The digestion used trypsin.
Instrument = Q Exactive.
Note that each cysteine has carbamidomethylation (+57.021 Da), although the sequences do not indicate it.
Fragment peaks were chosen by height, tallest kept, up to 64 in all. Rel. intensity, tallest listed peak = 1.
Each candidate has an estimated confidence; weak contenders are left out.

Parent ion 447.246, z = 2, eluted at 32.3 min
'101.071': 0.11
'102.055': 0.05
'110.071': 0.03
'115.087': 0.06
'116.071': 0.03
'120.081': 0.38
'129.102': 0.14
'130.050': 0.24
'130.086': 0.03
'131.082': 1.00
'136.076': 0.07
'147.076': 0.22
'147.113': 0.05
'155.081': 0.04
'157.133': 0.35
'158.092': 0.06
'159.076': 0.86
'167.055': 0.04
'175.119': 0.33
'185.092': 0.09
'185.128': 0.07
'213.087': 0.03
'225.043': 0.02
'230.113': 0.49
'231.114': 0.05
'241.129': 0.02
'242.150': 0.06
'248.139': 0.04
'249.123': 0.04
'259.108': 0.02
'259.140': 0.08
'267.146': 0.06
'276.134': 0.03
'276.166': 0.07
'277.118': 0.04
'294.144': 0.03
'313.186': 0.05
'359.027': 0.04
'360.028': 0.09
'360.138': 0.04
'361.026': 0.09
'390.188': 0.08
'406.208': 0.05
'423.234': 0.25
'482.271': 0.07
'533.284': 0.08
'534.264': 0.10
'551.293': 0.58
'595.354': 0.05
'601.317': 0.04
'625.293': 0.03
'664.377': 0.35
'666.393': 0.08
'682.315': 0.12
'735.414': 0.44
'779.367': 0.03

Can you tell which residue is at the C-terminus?
Arginine, symbol R.

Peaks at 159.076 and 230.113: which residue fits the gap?
The difference is 71.037, which corresponds to alanine (A), residue mass 71.037.

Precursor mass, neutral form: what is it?
892.477 Da [(m/z − 1.00728) × 2].

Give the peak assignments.
y1 +R	175.119
y2 +T	276.166
y3 +F	423.234
y4 +Q	551.293
y5 +I	664.377
y6 +A	735.414
b2 +SA	159.076
b3 +A	230.113
y1-NH3	158.092
y2-NH3	259.140
y3-NH3	406.208
y4-H2O	533.284
y4-NH3	534.264
y4-H2O^2	267.146
a2	131.082
int(AI-CO)	157.133
int(AI)	185.128
int(FT-H2O)	231.114
int(IQ)	242.150
int(QF-CO)	248.139
int(FT)	249.123
int(QF)	276.134
int(AIQ)	313.186
imm. Q	101.071
imm. F	120.081

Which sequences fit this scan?
SAAIQFTR, 0.99

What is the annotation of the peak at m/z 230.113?
Peak m/z 230.113 -> b3: the first 3 residues (SAA), charge 1+.

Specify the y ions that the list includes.
y1, y2, y3, y4, y5 and y6.